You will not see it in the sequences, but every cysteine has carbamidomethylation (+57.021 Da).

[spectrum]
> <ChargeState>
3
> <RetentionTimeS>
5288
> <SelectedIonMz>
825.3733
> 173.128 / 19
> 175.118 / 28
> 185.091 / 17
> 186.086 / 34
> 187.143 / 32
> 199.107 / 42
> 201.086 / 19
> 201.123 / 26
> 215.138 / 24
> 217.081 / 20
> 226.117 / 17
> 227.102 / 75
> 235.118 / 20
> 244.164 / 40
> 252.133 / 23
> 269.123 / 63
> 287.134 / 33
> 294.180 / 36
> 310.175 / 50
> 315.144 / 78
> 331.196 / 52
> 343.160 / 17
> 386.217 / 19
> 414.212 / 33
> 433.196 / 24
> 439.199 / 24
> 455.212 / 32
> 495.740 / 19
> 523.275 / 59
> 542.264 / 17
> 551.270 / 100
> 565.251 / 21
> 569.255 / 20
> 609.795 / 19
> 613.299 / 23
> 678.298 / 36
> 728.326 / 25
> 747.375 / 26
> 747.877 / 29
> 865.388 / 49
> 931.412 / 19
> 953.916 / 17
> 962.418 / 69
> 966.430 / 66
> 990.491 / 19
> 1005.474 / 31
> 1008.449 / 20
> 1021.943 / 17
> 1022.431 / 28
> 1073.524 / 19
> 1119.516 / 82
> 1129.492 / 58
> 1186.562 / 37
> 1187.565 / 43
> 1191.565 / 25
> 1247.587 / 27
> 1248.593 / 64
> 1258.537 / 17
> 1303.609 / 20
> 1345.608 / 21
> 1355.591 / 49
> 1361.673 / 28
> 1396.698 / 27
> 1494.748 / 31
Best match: GAWVHPEIDNPEYTHDATMYK (high, 99%)
Precursor error: -1.1 ppm | Explained intensity: 57% | Bonds covered: 13 of 20 | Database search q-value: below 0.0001 | Taxon: Sparus aurata
What each peak is: {"310.18": "y2", "542.26": "y4", "613.30": "y5", "728.33": "y6", "865.39": "y7", "433.20": "y7^2+", "966.43": "y8", "1129.49": "y9", "565.25": "y9^2+", "1258.54": "y10", "1355.59": "y11", "678.30": "y11^2+", "962.42": "y16^2+", "315.14": "b3", "414.21": "b4", "551.27": "b5", "1005.47": "b9", "1119.52": "b10", "1345.61": "b12", "931.41": "b16^2+", "953.92": "y16-NH3^2+", "1021.94": "y17-H2O^2+", "1022.43": "y17-NH3^2+", "1008.45": "b18-H2O^2+", "386.22": "a4", "523.28": "a5", "199.11": "internal PE-CO", "227.10": "internal PE", "235.12": "internal HP", "343.16": "internal IDN", "455.21": "internal PEID", "569.26": "internal PEIDN"}

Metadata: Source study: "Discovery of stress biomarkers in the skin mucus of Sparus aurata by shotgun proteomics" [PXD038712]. Taxonomy: Sparus aurata. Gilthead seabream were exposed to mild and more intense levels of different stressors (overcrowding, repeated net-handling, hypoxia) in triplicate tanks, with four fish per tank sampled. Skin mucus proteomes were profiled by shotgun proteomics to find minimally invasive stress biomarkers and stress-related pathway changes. Conditions of this sample: material: skin mucus; treatment: hypoxia. Proteins were cut into peptides with trypsin. Source instrument: Q Exactive.